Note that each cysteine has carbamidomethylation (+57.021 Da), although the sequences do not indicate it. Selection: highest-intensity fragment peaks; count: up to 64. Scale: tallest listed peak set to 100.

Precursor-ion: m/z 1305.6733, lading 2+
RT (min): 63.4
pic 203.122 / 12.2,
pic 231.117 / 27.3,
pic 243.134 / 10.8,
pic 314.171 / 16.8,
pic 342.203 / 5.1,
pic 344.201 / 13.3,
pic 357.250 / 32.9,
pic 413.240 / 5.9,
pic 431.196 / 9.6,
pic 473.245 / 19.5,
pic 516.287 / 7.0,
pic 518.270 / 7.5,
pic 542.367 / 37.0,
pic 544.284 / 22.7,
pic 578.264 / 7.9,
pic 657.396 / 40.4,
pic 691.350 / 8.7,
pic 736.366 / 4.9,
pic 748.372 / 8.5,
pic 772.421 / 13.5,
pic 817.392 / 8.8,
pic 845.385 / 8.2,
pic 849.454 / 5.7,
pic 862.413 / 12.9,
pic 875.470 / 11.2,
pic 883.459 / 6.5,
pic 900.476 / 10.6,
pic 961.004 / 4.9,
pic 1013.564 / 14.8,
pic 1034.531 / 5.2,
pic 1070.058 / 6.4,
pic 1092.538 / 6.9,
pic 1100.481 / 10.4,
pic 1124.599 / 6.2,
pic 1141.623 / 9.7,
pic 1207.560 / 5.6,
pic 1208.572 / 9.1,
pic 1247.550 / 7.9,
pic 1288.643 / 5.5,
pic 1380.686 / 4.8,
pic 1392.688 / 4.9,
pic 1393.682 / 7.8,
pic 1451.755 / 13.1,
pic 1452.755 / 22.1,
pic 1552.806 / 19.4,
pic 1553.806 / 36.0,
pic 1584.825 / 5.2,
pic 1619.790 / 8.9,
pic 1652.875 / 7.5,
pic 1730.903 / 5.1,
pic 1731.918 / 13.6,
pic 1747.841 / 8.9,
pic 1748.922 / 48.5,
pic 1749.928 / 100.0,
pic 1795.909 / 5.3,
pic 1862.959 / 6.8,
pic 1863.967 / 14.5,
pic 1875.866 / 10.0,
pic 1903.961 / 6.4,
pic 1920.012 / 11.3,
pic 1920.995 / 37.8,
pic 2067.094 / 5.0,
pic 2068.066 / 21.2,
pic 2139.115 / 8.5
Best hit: MVIEAFGNPVTFYQLQDN[Deamidated]GKPIK - confident, 99%
Molecular formula: C120H184N28O35S
Precursor mass error: +4.6 ppm
Share of listed intensity explained: 70%
Cleavages seen: 16 of 22
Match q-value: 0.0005
Residues whose order the peaks leave open: M1-V2, P9-V10, F12-Y13, G19-K20, P21-K23
Assignments: 1749.928 y15 13C, 1748.922 y15, 657.396 y6, 542.367 y5, 1553.806 y13 13C, 357.250 y3, 231.117 b2, 544.284 b5, 1452.755 y12 13C, 473.245 b4, 1552.806 y13, 314.171 IEA internal, 1013.564 y9, 1863.967 y16 13C, 772.421 y7, 344.201 b3, 1451.755 y12, 862.413 b8, 203.122 a2, 243.134 IE internal, 900.476 y8, 1141.623 y10, 691.350 b6, 748.372 b7, 845.385 b8-NH3, 516.287 a5, 1862.959 y16, 883.459 y8-NH3, 1124.599 y10-NH3, 413.240 VIEA internal, 1288.643 b12-H2O, 1730.903 y15-H2O, 342.203 VIE internal, 736.366 PVTFYQ internal

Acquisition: The origin of the sample is Photorhabdus laumondii. The digesting enzyme was trypsin. Instrument = Q Exactive.